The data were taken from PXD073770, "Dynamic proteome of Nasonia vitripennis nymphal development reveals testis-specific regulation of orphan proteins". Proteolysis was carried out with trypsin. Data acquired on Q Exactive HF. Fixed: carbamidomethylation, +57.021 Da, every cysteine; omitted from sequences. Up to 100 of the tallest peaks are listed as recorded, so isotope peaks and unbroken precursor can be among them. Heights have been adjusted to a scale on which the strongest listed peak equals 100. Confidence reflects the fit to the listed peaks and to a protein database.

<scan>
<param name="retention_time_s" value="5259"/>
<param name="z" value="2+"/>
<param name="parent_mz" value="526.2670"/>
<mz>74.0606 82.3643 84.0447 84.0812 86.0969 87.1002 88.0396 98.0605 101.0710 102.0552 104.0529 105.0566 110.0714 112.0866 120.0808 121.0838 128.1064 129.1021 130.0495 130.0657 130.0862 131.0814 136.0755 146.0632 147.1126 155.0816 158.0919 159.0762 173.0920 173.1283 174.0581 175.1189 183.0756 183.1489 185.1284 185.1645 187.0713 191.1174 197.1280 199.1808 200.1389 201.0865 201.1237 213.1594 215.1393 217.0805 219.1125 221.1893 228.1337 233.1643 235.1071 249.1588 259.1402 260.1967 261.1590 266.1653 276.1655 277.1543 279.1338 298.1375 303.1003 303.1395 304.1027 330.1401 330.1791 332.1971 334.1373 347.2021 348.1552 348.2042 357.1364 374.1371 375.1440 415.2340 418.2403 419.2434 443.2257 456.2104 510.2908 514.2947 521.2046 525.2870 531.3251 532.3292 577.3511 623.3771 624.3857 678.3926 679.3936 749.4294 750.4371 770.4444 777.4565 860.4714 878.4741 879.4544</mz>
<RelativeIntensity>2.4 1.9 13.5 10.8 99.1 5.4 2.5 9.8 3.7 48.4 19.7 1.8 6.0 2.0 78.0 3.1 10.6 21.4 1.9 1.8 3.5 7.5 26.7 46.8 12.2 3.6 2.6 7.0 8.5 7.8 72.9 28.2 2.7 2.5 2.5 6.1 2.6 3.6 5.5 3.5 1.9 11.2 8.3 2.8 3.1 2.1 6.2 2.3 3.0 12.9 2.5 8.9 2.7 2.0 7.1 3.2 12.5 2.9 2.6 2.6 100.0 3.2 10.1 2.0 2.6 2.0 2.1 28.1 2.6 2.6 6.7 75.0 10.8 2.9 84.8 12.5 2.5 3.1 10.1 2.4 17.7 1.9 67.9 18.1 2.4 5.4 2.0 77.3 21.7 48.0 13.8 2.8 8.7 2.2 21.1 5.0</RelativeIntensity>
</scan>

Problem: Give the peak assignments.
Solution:
* 175.12 = y1 +R
* 276.17 = y2 +T
* 347.20 = y3 +A
* 418.24 = y4 +A
* 531.33 = y5 +L
* 266.17 = y5++
* 678.39 = y6 +F
* 749.43 = y7 +A
* 878.47 = y8 +E
* 174.06 = b1 +[+42.0106]-M
* 303.10 = b2 +E
* 374.14 = b3 +A
* 521.20 = b4 +F
* 158.09 = y1-NH3
* 259.14 = y2-NH3
* 330.18 = y3-NH3
* 514.29 = y5-NH3
* 146.06 = a1
* 155.08 = int. AT-H2O
* 173.09 = int. AT
* 183.08 = int. EA-H2O
* 185.13 = int. LA
* 191.12 = int. AF-CO
* 201.09 = int. EA
* 219.11 = int. AF
* 233.16 = int. FL-CO
* 261.16 = int. FL
* 332.20 = int. AFL
* 348.16 = int. EAF
* 74.06 = imm T
* 84.04 = imm E-H2O
* 86.10 = imm L/I
* 102.06 = imm E
* 104.05 = imm M
* 112.09 = imm R-NH3
* 120.08 = imm F
* 87.10 = imm L/I 13C
* 105.06 = imm M 13C
* 121.08 = imm F 13C
* 304.10 = b2 13C
* 348.20 = y3 13C
* 375.14 = b3 13C
* 419.24 = y4 13C
* 532.33 = y5 13C
* 679.39 = y6 13C
* 750.44 = y7 13C

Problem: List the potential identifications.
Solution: [+42.0106]-MEAFLAATR - very strong

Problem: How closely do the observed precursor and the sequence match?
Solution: Computed m/z 526.2657, giving +2.5 ppm error.

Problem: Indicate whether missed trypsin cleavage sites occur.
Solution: Zero missed sites.

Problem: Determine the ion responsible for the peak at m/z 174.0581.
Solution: mz=174.0581; ion=b1; description=the first residue (M), charge 1+